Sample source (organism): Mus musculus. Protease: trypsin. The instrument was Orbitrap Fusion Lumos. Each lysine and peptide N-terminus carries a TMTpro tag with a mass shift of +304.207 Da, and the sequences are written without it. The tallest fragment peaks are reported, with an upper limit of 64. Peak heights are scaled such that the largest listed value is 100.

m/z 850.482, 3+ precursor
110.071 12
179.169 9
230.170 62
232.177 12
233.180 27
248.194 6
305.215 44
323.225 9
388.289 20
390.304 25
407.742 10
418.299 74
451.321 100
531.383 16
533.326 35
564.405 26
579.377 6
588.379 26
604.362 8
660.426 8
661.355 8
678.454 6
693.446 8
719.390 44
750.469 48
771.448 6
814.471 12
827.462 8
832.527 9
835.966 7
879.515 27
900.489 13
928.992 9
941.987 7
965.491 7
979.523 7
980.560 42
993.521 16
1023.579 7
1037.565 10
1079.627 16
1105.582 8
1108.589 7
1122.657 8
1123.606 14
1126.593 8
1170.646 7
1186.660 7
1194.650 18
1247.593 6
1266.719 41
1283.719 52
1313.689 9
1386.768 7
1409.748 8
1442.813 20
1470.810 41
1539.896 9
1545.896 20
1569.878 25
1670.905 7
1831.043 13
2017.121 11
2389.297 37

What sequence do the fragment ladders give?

The precursor sits at m/z 850.482 with charge 3+, so the neutral mass is 2548.424 Da.

Series: y; read from: C-terminus; start: water plus a proton (19.018):
y1 451.321: +432.303 = K(+304.21)
y2 564.405: +113.084 = L/I
y3 693.446: +129.041 = E
y4 750.469: +57.023 = G
y5 879.515: +129.046 = E
y6 980.560: +101.045 = T
y7 1079.627: +99.067 = V
y9 1283.719: +204.092 = a gap that could be F + G
y11 1831.043: +547.324 = a gap that could be D + K(+304.21)
y? 2017.121: +186.078 = a gap that could be W, or A + D, or E + G
Beyond the last y ion, up to the whole peptide (MH+): 532.31 = a gap that could be D + L/I, or E + V, or M + P, or N + N, after taking off the terminal +304.21

b ions in order from the N-terminus, measured from a proton (1.007):
b1 418.299: +417.292 = L/I with the terminal +304.21
b2 533.326: +115.027 = D
b3 604.362: +71.036 = A
b4 719.390: +115.028 = D
b6 1266.719: +547.329 = a gap that could be D + K(+304.21)
b8 1470.810: +204.091 = a gap that could be F + G
b9 1569.878: +99.068 = V

The steps fix LDAD[547.329 Da][204.091 Da]VTEGELK, where a mass stands for residues that they leave open. L = Leu or Ile.

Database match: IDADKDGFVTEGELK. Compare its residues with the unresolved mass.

- K(tmtpro)D: calculated 547.329, observed 547.329
- GF: calculated 204.090, observed 204.091
Total: 2548.421 Da calculated, 2548.424 Da from the precursor.

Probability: 0.99
Peak assignments: 451.321 -> y1 +K, 564.405 -> y2 +L, 693.446 -> y3 +E, 750.469 -> y4 +G, 879.515 -> y5 +E, 980.560 -> y6 +T, 1079.627 -> y7 +V, 1283.719 -> y9 +GF, 1831.043 -> y11 +KD, 2017.121 -> y13 +AD, 418.299 -> b1 +I, 533.326 -> b2 +D, 604.362 -> b3 +A, 719.390 -> b4 +D, 1266.719 -> b6 +KD, 1470.810 -> b8 +GF, 1569.878 -> b9 +V, 835.966 -> b10 2+ +T, 900.489 -> b11 2+ +E, 928.992 -> b12 2+ +G, 993.521 -> b13 2+ +E, 390.304 -> a1, 1442.813 -> a8, 305.215 -> intact tag